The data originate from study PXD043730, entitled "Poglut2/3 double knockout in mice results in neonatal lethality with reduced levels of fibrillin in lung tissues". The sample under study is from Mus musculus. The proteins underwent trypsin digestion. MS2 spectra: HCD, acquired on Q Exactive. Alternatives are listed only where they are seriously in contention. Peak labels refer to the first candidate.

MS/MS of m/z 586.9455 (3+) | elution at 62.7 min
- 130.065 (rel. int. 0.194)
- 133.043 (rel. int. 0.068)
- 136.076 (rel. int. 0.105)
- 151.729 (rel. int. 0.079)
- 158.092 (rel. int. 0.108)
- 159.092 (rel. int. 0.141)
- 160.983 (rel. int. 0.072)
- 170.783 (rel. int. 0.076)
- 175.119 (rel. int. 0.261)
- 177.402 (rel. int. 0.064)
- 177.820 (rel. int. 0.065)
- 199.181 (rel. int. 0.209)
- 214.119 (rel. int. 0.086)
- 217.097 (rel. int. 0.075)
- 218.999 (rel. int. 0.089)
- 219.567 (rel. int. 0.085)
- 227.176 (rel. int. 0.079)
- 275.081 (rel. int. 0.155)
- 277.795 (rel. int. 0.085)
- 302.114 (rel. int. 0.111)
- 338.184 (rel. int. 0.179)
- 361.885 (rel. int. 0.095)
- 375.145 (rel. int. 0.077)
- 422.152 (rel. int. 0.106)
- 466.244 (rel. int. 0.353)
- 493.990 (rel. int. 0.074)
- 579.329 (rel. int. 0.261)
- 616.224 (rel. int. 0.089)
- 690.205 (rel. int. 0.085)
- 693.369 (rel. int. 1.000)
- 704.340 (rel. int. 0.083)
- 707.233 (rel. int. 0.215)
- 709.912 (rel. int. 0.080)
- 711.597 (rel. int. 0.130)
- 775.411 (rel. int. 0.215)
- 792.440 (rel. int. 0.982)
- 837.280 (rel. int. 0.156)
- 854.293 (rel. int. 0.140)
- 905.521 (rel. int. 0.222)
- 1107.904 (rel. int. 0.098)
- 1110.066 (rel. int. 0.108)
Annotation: 175.119 y1 +R | 338.184 y2 +Y | 466.244 y3 +Q | 579.329 y4 +L | 693.369 y5 +N | 792.440 y6 +V | 905.521 y7 +L | 302.114 b2 +WD | 707.233 b5 +MC[Carbamidomethyl]N | 854.293 b6 +F | 158.092 y1-NH3 | 775.411 y6-NH3 | 690.205 b5-NH3 | 837.280 b6-NH3 | 214.119 internal-VN | 275.081 internal-C[Carbamidomethyl]N | 422.152 internal-C[Carbamidomethyl]NF | 133.043 immonium C(cam) | 136.076 immonium Y | 159.092 immonium W
Top candidate: WDMC[Carbamidomethyl]NFLVNLQYR
P(correct): 99%
Other possibilities: -
Molecular formula: C79H115N21O21S2; Theoretical neutral mass: 1757.8018 Da; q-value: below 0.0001